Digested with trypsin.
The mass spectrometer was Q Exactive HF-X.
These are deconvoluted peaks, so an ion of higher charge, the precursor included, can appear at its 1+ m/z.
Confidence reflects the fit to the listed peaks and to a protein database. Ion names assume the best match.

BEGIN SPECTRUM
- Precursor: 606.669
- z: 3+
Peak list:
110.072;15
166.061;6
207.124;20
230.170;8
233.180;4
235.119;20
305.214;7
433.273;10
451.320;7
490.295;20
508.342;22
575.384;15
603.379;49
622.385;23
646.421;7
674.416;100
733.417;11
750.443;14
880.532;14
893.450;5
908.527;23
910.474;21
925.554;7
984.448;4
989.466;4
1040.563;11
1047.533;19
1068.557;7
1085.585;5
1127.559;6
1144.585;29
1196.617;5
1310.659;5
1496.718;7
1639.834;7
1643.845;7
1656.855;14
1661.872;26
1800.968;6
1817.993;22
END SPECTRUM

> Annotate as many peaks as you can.
y1 +K(tmtpro) 451.320
y2 +G 508.342
y3 +N 622.385
y4 +Q 750.443
y5 +C(cam) 910.474
y6 +H 1047.533
y7 +P 1144.585
b1 +(tmtpro)-Q 433.273
b2 +G 490.295
b3 +L 603.379
b4 +A 674.416
b6 +PH 908.527
b7 +C(cam) 1068.557
b8 +Q 1196.617
b9 +N 1310.659
y4-NH3 733.417
y5-NH3 893.450
y7-NH3 1127.559
a3 575.384
a4 646.421
a6 880.532
a7 1040.563
prec 1817.993
int. PH-CO 207.124
int. PH 235.119
imm H 110.072
cleaved tag 305.214

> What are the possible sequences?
{"(tmtpro)-QGLAPHC(cam)QNGK(tmtpro)": "99%"}